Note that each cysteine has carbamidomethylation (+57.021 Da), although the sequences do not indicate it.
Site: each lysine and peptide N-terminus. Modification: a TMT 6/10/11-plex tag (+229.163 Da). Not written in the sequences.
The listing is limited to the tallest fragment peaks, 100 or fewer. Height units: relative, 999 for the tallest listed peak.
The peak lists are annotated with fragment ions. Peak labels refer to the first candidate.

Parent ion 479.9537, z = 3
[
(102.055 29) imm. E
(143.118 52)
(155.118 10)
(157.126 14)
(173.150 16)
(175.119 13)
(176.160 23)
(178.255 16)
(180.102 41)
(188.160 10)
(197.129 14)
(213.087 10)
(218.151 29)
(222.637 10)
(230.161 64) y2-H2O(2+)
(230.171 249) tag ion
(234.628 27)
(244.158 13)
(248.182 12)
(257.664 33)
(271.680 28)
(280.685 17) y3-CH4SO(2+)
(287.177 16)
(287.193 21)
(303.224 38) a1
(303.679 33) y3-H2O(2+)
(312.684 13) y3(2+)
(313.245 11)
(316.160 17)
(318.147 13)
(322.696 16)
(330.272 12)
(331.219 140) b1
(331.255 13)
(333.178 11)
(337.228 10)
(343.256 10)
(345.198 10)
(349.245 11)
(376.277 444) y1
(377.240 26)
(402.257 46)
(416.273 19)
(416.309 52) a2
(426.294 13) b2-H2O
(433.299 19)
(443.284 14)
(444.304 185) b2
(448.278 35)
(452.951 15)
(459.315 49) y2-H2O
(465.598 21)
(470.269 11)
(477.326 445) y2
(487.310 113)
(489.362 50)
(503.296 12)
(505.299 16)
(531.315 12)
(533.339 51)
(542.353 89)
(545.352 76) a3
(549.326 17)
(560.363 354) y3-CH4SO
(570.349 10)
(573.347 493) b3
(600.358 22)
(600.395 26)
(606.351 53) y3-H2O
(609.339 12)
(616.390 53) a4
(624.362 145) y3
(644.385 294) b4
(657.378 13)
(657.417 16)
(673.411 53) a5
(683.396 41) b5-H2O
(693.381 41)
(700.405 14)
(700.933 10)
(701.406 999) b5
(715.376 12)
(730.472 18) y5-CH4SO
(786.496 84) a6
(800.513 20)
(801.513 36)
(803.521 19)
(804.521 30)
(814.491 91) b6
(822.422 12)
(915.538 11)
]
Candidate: TIEAGIM[Oxidation]TK, 99%
Monoisotopic mass: 1436.8314 Da
Error: +5.4 ppm
Explained intensity: 76%
From protein: Isocitrate dehydrogenase [NADP] (Dhaf_1523, B8FP50)
Precursor neutral mass: 1436.839 Da

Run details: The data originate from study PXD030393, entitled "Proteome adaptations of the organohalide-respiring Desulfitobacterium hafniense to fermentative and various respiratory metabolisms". Species: Desulfitobacterium hafniense DCB-2. Conditions of this sample: strain: DCB-2; material: cells; extract: OFF-Gel peptide fraction; fraction: 06. Protein cleavage by trypsin. Note that the data were acquired on Orbitrap Fusion Lumos with HCD fragmentation.